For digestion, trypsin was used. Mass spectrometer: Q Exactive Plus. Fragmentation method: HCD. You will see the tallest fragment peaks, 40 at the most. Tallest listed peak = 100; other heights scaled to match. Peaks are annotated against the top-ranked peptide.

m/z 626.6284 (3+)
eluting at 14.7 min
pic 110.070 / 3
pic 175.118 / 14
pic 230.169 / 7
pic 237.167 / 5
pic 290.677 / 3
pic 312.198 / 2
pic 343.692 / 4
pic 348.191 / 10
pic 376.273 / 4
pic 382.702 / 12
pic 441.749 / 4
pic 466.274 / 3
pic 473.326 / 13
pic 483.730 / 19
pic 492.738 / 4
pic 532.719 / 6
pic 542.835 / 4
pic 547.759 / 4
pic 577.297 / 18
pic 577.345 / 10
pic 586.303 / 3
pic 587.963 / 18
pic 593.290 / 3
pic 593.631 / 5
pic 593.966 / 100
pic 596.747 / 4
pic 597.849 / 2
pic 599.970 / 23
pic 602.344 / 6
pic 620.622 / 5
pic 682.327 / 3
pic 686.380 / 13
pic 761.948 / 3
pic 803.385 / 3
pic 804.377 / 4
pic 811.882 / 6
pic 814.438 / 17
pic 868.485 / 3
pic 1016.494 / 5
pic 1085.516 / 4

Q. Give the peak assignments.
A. 175.12 = y1 +R, 686.38 = y6, 343.69 = y6²⁺, 814.44 = y8 +GA, 1016.49 = y10 +SD, 290.68 = b3²⁺ +(tmt)-HGR, 348.19 = b4²⁺ +D, 532.72 = b7²⁺ +S(ph)SD, 596.75 = b9²⁺ +GA, 1085.52 = y11-H3PO4, 382.70 = b5-H3PO4²⁺, 483.73 = b7-H3PO4²⁺, 547.76 = b9-H3PO4²⁺, 682.33 = b12-H3PO4²⁺, 803.39 = b14-H3PO4²⁺, 593.97 = prec-H3PO4³⁺, 620.62 = prec-H2O³⁺, 110.07 = Imm-H, 230.17 = cleaved tag

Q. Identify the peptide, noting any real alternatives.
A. (tmt)-HGRDS(ph)SDGAPTALER (0.98)